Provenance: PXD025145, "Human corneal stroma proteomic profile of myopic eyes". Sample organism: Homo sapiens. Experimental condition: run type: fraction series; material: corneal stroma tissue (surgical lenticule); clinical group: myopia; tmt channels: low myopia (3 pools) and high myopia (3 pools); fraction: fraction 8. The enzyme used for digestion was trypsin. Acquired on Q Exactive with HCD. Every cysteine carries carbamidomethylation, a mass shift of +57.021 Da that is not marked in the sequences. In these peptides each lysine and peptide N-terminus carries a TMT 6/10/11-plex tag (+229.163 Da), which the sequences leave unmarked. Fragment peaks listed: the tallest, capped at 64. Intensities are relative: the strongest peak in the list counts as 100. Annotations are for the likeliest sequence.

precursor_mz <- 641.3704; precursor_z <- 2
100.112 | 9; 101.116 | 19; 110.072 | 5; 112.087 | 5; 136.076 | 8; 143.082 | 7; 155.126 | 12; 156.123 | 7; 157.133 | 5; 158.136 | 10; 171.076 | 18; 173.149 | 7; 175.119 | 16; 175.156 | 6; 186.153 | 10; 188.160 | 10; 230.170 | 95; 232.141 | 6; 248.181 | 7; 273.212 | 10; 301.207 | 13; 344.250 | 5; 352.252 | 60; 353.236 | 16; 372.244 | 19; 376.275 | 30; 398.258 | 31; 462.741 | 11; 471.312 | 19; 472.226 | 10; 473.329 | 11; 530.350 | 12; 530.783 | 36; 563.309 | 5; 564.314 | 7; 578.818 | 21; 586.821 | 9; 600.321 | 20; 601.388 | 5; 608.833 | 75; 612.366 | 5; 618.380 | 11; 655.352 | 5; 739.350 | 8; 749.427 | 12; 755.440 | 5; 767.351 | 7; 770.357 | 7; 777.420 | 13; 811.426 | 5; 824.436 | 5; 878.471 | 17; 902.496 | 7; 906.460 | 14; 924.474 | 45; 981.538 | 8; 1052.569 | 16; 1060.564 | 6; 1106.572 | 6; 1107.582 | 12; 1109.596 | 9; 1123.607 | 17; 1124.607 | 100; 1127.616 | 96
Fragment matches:
m/z 376.275: y1
m/z 811.426: y4
m/z 981.538: y6
m/z 301.207: b1
m/z 372.244: b2
m/z 471.312: b3
m/z 618.380: b4
m/z 755.440: b5
m/z 906.460: b6
m/z 273.212: a1
m/z 344.250: a2
m/z 878.471: a6
m/z 110.072: imm(H)
m/z 230.170: cleaved tag
Suggested sequence: AAVFHEK and a sodium ion in place of a proton (+21.982 Da), position not fixed by the fragments
Match confidence: 40%
Precursor neutral mass: 1280.726 Da